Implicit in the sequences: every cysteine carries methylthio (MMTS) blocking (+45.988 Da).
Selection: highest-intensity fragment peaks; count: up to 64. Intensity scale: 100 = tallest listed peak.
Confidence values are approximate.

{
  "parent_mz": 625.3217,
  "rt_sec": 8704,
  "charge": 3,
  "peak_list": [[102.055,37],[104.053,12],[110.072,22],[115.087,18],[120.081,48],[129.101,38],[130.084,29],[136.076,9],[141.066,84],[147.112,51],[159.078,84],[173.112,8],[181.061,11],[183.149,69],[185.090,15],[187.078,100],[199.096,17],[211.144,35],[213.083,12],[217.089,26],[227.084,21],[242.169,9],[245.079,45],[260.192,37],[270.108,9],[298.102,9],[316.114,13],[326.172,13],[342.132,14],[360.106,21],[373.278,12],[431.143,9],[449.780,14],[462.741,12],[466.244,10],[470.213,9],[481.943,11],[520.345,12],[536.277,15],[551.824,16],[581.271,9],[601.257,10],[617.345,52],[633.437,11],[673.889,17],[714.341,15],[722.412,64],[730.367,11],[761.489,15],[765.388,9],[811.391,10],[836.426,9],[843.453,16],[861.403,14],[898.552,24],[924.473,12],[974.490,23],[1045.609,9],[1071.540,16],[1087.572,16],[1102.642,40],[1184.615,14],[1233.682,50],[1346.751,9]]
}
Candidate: ADEDPIMGFHQIFLLK
Confidence: 99%
Elemental formula: C87H132N20O24S
Error: -0.6 ppm
Cleavages seen: 13 of 15
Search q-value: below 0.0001
Observed mass: 1872.943 Da
Order taken from the database: A1-E3
Assigned peaks: 102.055 -> immonium E; 104.053 -> immonium M; 110.072 -> immonium H; 120.081 -> immonium F; 129.101 -> y1-H2O+; 130.084 -> y1-NH3+; 147.112 -> y1+; 159.078 -> a2+; 183.149 -> PI-CO internal; 211.144 -> PI internal; 260.192 -> y2+; 298.102 -> b3-H2O+; 316.114 -> b3+; 326.172 -> DPI internal; 342.132 -> EDP internal; 360.106 -> DED internal; 373.278 -> y3+; 431.143 -> b4+; 449.780 -> y7++; 470.213 -> GFHQ internal; 520.345 -> y4+; 551.824 -> y9++; 617.345 -> y10++; 633.437 -> y5+; 673.889 -> y11++; 722.412 -> y12++; 761.489 -> y6+; 898.552 -> y7+; 1045.609 -> y8+; 1102.642 -> y9+; 1233.682 -> y10+; 1346.751 -> y11+
Probable second peptide in the scan: SPPGQVTAAVMAAIDAGYR (3+), giving 466.244 -> y4+; 581.271 -> y5+; 765.388 -> y7+; 836.426 -> y8+

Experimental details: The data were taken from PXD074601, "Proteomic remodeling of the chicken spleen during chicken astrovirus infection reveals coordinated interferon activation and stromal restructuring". Sample origin: Gallus gallus. Conditions of this sample: strain: specific-pathogen-free White Leghorn; material: spleen; time: 4 days post-infection. Cleaved with trypsin. MS instrument: Q Exactive.